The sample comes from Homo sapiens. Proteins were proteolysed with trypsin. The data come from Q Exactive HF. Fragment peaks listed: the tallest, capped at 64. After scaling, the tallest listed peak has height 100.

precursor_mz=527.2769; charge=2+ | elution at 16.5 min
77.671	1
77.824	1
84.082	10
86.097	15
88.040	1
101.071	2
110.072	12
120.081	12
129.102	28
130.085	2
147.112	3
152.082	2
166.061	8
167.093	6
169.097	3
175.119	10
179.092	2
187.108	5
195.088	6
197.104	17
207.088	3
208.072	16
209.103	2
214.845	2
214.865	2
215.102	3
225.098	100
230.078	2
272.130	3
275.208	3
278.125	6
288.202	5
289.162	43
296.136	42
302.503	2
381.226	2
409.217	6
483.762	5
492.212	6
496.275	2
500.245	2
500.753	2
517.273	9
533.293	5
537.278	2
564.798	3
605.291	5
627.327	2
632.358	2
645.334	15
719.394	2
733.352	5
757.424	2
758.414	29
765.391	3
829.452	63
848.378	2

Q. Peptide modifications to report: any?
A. Yes. To report: deamidation on N7.

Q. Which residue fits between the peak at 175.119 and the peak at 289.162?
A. The peaks are 114.043 apart, matching asparagine (N) with residue mass 114.043.

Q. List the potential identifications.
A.
1) SHALQLN(deam)NR | almost certain

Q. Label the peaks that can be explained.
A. 175.119 -> y(1), 289.162 -> y(2), 517.273 -> y(4), 645.334 -> y(5), 758.414 -> y(6), 829.452 -> y(7), 483.762 -> y(8)++, 225.098 -> b(2), 296.136 -> b(3), 409.217 -> b(4), 537.278 -> b(5), 765.391 -> b(7), 500.245 -> y(4)-NH3, 207.088 -> b(2)-H2O, 278.125 -> b(3)-H2O, 632.358 -> b(6)-H2O, 197.104 -> a(2), 381.226 -> a(4), 209.103 -> internal HA, 230.078 -> internal N(deam)N, 86.097 -> immonium L/I, 101.071 -> immonium Q, 110.072 -> immonium H

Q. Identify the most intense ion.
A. m/z 225.098 corresponds to b(2), i.e. the first 2 residues (SH), charge 1+.

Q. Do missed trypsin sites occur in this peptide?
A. No missed cleavages.

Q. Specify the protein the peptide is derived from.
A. Complement C4-A (C4A, P0C0L4), residues 1341 to 1349 (not unique: other genes encoding it, 1).

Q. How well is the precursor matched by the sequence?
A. Using the theoretical m/z of 527.2754, one obtains an error of +2.8 ppm.